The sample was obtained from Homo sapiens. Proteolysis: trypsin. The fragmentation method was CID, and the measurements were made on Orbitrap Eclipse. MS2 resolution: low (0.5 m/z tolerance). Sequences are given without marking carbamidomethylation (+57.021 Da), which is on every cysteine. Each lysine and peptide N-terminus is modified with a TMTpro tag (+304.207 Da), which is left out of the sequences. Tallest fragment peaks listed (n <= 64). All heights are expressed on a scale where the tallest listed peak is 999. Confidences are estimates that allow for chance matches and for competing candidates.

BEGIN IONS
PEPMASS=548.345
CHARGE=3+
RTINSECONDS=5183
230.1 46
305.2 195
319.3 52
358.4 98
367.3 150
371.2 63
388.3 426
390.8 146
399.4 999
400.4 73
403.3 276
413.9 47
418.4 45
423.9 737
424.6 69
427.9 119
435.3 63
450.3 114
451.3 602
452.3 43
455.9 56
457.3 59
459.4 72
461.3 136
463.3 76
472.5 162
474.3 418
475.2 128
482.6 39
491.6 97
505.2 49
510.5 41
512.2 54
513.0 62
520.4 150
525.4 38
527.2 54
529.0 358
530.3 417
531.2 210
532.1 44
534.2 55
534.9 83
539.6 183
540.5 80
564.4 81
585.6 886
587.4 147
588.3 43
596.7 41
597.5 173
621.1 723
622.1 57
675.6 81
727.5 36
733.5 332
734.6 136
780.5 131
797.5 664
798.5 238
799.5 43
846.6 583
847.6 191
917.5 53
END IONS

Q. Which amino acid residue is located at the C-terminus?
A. Arginine, written R.

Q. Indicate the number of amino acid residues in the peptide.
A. 12 residues.

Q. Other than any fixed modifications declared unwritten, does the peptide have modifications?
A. None.

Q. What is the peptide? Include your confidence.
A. TLTLLPLLANNR
Chance of being right: 0.99

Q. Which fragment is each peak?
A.
399.4,y7^2
585.6,b8^2
621.1,b9^2
797.5,y7
846.6,b5
474.3,y4
529.0,b7^2
733.5,b4
403.3,y3
798.5,y7 isotope
847.6,b5 isotope
472.5,b6^2
367.3,b4^2
587.4,y5
734.6,b4 isotope
780.5,y7-NH3
475.2,y4 isotope
463.3,b6-H2O^2
457.3,y4-NH3
455.9,y8^2
588.3,y5 isotope

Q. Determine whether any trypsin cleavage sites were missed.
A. No missed sites.